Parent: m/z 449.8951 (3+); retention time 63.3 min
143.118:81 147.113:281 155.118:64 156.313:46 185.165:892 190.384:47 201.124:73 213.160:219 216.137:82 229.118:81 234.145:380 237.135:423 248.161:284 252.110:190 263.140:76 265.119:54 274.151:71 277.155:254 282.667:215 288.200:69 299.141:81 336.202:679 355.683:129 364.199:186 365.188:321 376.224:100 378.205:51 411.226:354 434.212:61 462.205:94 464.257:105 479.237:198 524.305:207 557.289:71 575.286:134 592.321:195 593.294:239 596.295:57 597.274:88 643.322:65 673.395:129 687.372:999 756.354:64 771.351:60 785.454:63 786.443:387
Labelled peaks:
147.113 → y(1) +K
234.145 → y(2) +S
464.257 → y(4) +VM
593.294 → y(5) +E
756.354 → y(6) +Y
365.188 → b(3) +LNH
479.237 → b(4) +N
592.321 → b(5) +L
216.137 → y(2)-H2O
462.205 → b(4)-NH3
575.286 → b(5)-NH3
434.212 → b(7)-NH3++
Peptide matches:
1. LNHNLYEVMSK 99%
Mods: none | Molecular formula: C59H94N16O18S | Intensity explained: 24% | Backbone bonds with an ion: 7 of 10
Looks chimeric with: IVYLYTK, charge 2, m/z 450.27; its peaks: b(2) 213.160, y(2) 248.161, b(3) 376.224, y(3) 411.226, y(4) 524.305, y(5) 687.372, y(6) 786.443

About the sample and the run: Sample source (organism): Mus musculus. Protein cleavage by trypsin. Instrument: Orbitrap Exploris 480 (fragmentation by HCD).